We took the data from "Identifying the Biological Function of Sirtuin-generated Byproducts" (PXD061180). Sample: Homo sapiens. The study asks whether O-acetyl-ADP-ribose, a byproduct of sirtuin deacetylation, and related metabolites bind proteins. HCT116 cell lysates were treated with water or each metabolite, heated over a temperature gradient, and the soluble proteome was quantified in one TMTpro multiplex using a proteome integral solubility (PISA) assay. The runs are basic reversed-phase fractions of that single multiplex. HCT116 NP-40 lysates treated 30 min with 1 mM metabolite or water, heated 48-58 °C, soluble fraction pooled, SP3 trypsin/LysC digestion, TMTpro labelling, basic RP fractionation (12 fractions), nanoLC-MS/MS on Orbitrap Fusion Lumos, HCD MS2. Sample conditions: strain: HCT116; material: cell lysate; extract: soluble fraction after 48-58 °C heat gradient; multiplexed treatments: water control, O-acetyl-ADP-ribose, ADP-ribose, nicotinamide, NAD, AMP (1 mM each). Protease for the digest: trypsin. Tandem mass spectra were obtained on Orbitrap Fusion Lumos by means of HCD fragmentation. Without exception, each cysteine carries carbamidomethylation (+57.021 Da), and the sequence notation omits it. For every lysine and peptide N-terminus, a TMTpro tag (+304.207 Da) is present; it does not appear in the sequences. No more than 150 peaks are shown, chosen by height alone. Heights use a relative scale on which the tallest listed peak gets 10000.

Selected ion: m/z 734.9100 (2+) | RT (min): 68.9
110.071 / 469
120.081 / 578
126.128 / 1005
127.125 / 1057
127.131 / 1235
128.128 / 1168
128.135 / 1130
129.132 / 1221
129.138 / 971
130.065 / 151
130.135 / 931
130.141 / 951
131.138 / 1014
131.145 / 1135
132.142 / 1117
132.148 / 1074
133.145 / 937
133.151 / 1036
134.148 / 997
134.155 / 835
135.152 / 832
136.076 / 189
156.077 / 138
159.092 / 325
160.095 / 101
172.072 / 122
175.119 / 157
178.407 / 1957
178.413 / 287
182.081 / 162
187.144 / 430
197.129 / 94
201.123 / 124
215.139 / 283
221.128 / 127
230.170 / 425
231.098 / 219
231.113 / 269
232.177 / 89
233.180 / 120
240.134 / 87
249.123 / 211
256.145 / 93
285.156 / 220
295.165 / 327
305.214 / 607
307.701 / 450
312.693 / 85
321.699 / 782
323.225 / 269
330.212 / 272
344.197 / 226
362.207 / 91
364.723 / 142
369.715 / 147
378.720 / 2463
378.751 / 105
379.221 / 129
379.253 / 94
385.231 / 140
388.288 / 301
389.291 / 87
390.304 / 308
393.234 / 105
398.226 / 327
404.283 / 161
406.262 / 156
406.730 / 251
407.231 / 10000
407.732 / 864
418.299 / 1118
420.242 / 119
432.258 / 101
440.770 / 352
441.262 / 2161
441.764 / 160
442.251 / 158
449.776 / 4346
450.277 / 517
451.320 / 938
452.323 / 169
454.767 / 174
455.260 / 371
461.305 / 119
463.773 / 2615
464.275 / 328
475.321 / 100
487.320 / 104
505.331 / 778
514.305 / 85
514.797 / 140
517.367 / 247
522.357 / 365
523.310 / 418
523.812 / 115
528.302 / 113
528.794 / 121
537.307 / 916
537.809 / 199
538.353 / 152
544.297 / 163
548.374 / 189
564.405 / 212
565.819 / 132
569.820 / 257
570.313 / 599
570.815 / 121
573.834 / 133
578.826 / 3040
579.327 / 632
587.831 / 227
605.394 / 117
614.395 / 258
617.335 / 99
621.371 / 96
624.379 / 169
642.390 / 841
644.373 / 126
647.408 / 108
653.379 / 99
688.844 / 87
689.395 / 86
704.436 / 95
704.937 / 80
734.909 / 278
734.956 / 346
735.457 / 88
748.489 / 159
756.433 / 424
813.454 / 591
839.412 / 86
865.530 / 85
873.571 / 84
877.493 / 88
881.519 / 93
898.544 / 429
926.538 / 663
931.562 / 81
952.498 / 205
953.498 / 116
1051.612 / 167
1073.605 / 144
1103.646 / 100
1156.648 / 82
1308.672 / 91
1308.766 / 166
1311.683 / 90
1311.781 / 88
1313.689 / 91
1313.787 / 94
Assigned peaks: 182.081 y1 | 295.165 y2 | 418.299 b1 | 505.331 b2 | 642.390 b3 | 756.433 b4 | 813.454 b5 | 407.231 b5++ | 926.538 b6 | 463.773 b6++ | 1073.605 b7 | 537.307 b7++ | 587.831 b8++ | 644.373 b9++ | 487.320 b2-H2O | 624.379 b3-H2O | 398.226 b5-H2O++ | 454.767 b6-H2O++ | 455.260 b6-NH3++ | 528.302 b7-H2O++ | 528.794 b7-NH3++ | 1156.648 b8-H2O | 578.826 b8-H2O++ | 390.304 a1 | 614.395 a3 | 898.544 a6 | 734.909 precursor++ | 172.072 int NG | 187.144 int TL-CO | 197.129 int TL-H2O | 215.139 int TL | 221.128 int FT-CO | 231.113 int FT-H2O | 249.123 int FT | 285.156 int NGI | 344.197 int IFT-H2O | 362.207 int IFT | 110.071 imm H | 120.081 imm F | 136.076 imm Y | 305.214 whole tag | 126.128 tag reporter | 127.125 tag reporter | 127.131 tag reporter | 128.128 tag reporter | 128.135 tag reporter | 129.132 tag reporter | 129.138 tag reporter | 130.135 tag reporter | 130.141 tag reporter | 131.138 tag reporter | 131.145 tag reporter | 132.142 tag reporter | 132.148 tag reporter | 133.145 tag reporter | 133.151 tag reporter | 134.148 tag reporter | 134.155 tag reporter | 135.152 tag reporter | 407.732 b5++ 13C | 464.275 b6++ 13C | 537.809 b7++ 13C | 579.327 b8-H2O++ 13C
What it could be:
- LSHNGIFTLY - 99%
Modifications: only the fixed ones
Precursor error: +0.5 ppm
Backbone bonds with an ion: 9 of 9
Protein: Presequence protease, mitochondrial (PITRM1, Q5JRX3)
Protein positions: 912-921
Taxon: Homo sapiens
Precursor neutral mass: 1467.805 Da
Specificity: one end was not made by the enzyme
Residues the ladder does not order: none